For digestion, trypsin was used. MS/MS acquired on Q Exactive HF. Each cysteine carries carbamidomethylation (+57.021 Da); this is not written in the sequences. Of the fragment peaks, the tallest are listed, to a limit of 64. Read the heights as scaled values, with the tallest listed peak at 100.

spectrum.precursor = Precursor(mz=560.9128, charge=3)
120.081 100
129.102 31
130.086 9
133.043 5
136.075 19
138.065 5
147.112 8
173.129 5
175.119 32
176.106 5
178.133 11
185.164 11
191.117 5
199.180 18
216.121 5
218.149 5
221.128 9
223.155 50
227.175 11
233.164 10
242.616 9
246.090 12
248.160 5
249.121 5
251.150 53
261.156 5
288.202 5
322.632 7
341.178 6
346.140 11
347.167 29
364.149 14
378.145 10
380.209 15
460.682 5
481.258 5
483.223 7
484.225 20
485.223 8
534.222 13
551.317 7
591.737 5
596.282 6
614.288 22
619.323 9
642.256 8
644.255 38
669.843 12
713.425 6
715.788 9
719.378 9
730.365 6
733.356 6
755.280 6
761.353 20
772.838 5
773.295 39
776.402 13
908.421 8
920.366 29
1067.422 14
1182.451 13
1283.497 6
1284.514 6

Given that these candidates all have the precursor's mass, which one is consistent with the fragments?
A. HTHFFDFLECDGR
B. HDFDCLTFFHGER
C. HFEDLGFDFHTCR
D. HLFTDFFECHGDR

D, that is, HLFTDFFECHGDR. Number of matched b and y ions: 2 for A, 1 for B, 1 for C and 20 for D.

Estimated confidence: almost certain, 99%
Fragment assignments: 120.081: immonium F | 133.043: immonium C(cam) | 175.119: y_1+ | 221.128: int(FT-CO) | 223.155: a_2+ | 233.164: int(LF-CO) | 242.616: y_4++ | 249.121: int(FT) | 251.150: b_2+ | 261.156: int(LF) | 322.632: y_5++ | 346.140: int(FTD-H2O) | 347.167: y_3+ | 364.149: int(FTD) | 378.145: y_6-H2O++ | 380.209: b_3-H2O+ | 460.682: y_7++ | 481.258: b_4-H2O+ | 484.225: y_4+ | 534.222: y_8++ | 591.737: y_9++ | 596.282: b_5-H2O+ | 614.288: b_5+ | 642.256: y_10++ | 644.255: y_5+ | 715.788: y_11++ | 755.280: y_6-H2O+ | 761.353: b_6+ | 773.295: y_6+ | 908.421: b_7+ | 920.366: y_7+ | 1067.422: y_8+ | 1182.451: y_9+ | 1283.497: y_10+